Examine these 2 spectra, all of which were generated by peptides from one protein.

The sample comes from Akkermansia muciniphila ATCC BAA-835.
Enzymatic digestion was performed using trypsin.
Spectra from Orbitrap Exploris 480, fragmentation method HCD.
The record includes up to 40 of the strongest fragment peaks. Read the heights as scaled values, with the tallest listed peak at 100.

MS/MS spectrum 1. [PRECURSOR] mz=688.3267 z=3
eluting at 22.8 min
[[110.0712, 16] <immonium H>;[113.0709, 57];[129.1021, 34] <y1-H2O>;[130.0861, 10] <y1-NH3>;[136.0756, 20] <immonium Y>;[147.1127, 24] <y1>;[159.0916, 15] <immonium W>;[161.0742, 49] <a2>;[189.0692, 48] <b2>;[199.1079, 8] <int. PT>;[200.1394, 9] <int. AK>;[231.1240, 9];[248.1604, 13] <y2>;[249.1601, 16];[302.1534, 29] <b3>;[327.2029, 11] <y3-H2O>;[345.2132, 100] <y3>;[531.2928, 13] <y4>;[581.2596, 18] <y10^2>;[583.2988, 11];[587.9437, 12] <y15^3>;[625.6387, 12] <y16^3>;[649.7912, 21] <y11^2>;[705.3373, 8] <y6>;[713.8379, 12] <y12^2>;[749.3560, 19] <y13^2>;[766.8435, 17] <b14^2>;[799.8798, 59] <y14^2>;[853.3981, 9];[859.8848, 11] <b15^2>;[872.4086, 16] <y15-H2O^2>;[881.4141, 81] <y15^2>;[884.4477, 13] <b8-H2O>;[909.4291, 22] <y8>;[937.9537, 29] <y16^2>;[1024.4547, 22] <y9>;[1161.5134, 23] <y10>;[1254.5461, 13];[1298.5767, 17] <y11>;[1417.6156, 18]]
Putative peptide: GMIYTAKHHDGFCAWPTK
Confidence: 0.99
Lower-ranked matches: none found

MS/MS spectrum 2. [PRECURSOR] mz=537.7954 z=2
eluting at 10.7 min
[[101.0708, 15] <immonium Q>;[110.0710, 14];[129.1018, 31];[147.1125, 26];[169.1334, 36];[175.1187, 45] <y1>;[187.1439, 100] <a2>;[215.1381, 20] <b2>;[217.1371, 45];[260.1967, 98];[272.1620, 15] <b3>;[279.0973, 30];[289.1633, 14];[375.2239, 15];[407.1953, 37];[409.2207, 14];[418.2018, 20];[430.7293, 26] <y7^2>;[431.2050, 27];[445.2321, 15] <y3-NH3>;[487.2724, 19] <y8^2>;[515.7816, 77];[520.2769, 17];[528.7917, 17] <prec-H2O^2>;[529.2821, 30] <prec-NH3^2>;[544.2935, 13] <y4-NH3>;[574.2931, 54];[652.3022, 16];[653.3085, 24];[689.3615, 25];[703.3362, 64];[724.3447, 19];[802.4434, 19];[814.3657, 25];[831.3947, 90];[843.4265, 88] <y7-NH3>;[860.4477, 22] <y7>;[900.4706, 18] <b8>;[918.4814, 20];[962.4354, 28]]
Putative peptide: TIGNQVMRR
Confidence: 0.95
Lower-ranked matches: none found
Looks chimeric with: IMQEGVENR, 2+, precursor 538.26. Ions: 289.1633 = y2, 418.2018 = y3, 574.2931 = y5, 703.3362 = y6, 831.3947 = y7, 962.4354 = y8

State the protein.
alpha-L-fucosidase (Amuc_0392, B2UNB9).

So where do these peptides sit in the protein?
GMIYTAKHHDGFCAWPTK (109-126), TIGNQVMRR (458-466).

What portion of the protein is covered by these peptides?
The protein has 709 residues and they cover 27 of them (4%).